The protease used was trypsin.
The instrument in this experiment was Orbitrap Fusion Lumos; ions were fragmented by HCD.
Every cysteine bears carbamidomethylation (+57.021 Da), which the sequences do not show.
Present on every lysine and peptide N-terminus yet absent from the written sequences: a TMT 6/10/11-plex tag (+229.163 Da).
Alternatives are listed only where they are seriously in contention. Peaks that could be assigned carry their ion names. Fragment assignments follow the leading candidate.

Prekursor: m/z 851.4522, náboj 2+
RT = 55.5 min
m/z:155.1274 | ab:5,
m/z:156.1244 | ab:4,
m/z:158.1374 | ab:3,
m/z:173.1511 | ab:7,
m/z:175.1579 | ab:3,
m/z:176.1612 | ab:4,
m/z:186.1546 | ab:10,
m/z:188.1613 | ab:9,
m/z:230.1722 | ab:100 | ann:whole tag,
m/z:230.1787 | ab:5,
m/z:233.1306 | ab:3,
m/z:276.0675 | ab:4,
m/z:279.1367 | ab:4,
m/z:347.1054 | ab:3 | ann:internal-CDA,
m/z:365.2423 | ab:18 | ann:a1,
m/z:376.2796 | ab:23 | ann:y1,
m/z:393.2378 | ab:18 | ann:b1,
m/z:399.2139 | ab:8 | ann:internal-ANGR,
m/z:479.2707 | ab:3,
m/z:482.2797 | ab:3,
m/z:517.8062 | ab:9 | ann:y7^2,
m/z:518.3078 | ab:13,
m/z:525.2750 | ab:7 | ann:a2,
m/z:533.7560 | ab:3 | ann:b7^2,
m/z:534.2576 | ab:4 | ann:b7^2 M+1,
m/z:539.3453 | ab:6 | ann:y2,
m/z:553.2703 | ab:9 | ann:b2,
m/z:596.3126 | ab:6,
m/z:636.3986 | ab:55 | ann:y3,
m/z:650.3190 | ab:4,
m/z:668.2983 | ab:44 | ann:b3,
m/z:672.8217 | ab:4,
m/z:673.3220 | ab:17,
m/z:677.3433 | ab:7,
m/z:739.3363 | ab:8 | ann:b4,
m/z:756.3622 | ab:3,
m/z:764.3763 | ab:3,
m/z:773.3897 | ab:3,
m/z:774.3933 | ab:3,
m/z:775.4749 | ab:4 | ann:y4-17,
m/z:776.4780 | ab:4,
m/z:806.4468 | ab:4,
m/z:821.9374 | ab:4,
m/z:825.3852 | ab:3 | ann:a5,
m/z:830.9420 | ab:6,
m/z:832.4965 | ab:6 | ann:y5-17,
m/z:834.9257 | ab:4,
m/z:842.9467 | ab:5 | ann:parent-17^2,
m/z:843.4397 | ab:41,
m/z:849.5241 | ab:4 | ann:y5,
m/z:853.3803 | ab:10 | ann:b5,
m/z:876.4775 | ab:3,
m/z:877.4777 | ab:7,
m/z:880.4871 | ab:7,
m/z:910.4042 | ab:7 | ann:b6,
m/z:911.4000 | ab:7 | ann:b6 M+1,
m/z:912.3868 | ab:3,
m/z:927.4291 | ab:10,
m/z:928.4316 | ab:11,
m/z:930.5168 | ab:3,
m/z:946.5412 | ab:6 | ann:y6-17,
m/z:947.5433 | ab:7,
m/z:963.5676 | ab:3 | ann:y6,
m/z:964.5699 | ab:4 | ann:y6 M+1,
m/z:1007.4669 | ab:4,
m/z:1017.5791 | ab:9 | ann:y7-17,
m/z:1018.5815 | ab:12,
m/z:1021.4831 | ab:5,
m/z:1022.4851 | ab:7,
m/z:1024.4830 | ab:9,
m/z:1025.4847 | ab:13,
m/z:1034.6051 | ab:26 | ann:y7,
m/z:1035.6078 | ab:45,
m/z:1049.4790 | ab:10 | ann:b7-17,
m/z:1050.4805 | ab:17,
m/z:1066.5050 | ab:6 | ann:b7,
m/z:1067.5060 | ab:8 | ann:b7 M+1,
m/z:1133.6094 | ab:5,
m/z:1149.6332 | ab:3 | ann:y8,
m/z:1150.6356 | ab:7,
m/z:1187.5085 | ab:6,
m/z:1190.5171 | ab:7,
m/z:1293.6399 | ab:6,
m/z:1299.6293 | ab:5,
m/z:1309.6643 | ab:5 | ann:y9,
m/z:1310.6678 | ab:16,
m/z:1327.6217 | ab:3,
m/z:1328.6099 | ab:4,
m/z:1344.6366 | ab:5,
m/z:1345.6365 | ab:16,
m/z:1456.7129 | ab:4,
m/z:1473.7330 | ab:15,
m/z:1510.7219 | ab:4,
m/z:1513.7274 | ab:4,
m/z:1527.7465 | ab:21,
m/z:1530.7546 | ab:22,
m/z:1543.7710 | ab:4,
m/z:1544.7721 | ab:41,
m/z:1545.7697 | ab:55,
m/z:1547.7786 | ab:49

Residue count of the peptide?
10 residues in total.

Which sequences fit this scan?
YCDANGRPYK
Estimated probability: 99%

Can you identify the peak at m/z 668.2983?
Ion b3 is the peak at m/z 668.2983: the first 3 residues (YCD), charge 1+.

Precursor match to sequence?
Error +11.1 ppm vs. calculated m/z 851.4428.

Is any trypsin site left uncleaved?
None were missed.